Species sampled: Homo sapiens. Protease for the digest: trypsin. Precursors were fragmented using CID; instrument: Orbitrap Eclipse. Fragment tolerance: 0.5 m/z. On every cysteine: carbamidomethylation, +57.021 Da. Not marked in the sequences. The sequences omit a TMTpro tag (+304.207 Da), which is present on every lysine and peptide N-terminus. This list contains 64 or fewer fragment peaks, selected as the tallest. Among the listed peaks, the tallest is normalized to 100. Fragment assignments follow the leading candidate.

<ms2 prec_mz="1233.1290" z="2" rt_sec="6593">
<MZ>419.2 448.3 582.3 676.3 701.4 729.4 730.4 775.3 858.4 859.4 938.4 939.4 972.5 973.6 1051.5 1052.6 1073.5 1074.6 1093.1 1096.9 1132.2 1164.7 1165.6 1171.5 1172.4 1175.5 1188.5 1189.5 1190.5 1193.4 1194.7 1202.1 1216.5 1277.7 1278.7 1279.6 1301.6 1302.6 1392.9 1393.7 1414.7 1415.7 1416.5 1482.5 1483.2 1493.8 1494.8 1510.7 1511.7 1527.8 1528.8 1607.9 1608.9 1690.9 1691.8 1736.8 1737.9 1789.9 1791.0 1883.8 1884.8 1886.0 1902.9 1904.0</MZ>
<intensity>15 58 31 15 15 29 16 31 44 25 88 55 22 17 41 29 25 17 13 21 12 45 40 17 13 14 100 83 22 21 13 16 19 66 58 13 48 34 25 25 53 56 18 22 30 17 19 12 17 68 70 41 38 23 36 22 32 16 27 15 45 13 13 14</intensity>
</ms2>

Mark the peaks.
448.3 → y4
676.3 → y6 +ID
775.3 → y7 +V
938.4 → y8 +Y
1051.5 → y9 +I
1164.7 → y10 +L
1277.7 → y11 +I
1392.9 → y12 +D
1493.8 → y13 +T
1607.9 → y14 +N
1736.8 → y15 +E
1883.8 → y16 +F
419.2 → b1 +N
582.3 → b2 +Y
729.4 → b3 +F
858.4 → b4 +E
972.5 → b5 +N
1073.5 → b6 +T
1188.5 → b7 +D
1301.6 → b8 +I
1414.7 → b9 +L
1527.8 → b10 +I
1690.9 → b11 +Y
1789.9 → b12 +V
1902.9 → b13 +I
1171.5 → b7-NH3
1510.7 → b10-NH3
701.4 → a3
730.4 → b3 isotope
859.4 → b4 isotope
939.4 → y8 isotope
973.6 → b5 isotope
1052.6 → y9 isotope
1074.6 → b6 isotope
1165.6 → y10 isotope
1172.4 → b7-NH3 isotope
1189.5 → b7 isotope
1278.7 → y11 isotope
1302.6 → b8 isotope
1393.7 → y12 isotope
1415.7 → b9 isotope
1494.8 → y13 isotope
1528.8 → b10 isotope
1608.9 → y14 isotope
1904.0 → b13 isotope

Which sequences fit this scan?
NYFENTDILIYVIDSADR, probability 99%